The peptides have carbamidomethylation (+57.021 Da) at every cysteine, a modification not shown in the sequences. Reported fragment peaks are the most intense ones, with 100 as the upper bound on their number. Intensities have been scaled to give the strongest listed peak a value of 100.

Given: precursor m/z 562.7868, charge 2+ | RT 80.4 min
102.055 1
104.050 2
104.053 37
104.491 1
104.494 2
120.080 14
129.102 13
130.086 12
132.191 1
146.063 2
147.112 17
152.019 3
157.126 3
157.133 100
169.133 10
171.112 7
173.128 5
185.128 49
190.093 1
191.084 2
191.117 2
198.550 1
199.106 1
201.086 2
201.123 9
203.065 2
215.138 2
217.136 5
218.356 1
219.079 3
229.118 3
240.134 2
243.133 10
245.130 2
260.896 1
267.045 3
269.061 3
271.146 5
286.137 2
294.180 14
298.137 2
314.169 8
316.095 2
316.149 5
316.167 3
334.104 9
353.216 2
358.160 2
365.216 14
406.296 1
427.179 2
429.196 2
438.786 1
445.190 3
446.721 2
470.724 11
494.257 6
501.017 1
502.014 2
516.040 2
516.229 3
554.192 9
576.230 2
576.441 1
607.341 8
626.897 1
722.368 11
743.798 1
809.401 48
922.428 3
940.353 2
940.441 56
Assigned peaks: 147.112 [y1 +K], 294.180 [y2 +F], 365.216 [y3 +A], 494.257 [y4 +E], 607.341 [y5 +L], 722.368 [y6 +D], 809.401 [y7 +S], 940.441 [y8 +M], 470.724 [y8++], 185.128 [b2 +AL], 316.167 [b3 +M], 129.102 [y1-H2O], 130.086 [y1-NH3], 922.428 [y8-H2O], 157.133 [a2], 191.084 [MS-CO internal], 201.086 [EA internal], 201.123 [DL-CO internal], 203.065 [SD internal], 215.138 [LE-CO internal], 217.136 [LM-CO internal], 219.079 [MS internal], 229.118 [DL internal], 243.133 [LE internal], 245.130 [LM internal], 298.137 [SDL-H2O internal], 314.169 [LEA internal], 316.095 [MSD-H2O internal], 316.149 [SDL internal], 334.104 [MSD internal], 358.160 [DLE internal], 429.196 [DLEA internal], 445.190 [SDLE internal], 102.055 [Imm-E], 104.053 [Imm-M], 120.080 [Imm-F]
Top candidate: ALMSDLEAFK (confidence 99%)
Modifications: none
Chemical formula: C50H81N11O16S
Explained intensity: 84%
Bonds covered: 8 of 9
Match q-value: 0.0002
From protein: BMA-SPC-1 (Bma-spc-1, A0A0H5S2L4)
Taxon: Brugia malayi

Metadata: The sample was sourced from Brugia malayi. Proteins were digested with trypsin. Instrument = Q Exactive; fragmentation = HCD.